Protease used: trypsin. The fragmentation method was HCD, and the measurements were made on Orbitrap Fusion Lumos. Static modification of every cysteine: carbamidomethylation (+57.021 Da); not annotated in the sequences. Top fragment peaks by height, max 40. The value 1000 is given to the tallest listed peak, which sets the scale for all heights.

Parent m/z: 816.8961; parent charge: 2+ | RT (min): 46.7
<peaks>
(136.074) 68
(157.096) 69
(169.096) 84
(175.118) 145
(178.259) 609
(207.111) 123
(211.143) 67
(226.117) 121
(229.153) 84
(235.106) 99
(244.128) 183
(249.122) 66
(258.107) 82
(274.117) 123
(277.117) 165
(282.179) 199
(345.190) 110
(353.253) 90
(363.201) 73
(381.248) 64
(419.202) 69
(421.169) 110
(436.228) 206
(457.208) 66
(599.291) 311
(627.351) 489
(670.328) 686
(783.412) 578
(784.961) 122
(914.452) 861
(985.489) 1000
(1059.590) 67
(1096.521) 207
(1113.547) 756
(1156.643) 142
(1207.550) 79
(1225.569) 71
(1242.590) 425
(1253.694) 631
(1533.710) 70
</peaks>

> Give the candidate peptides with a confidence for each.
- VGSFEQAMIAYFNR	99%

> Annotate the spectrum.
y_1 = 175.118, y_3 = 436.228, y_4 = 599.291, y_5 = 670.328, y_6 = 783.412, y_7 = 914.452, y_8 = 985.489, y_9 = 1113.547, y_10 = 1242.590, y_13 = 1533.710, b_2 = 157.096, b_3 = 244.128, y_3-NH3 = 419.202, y_9-NH3 = 1096.521, y_10-NH3 = 1225.569, b_3-H2O = 226.117, internal SF-CO = 207.111, internal SF = 235.106, internal FE-CO = 249.122, internal EQ = 258.107, internal FE = 277.117, internal GSFE = 421.169, imm(Y) = 136.074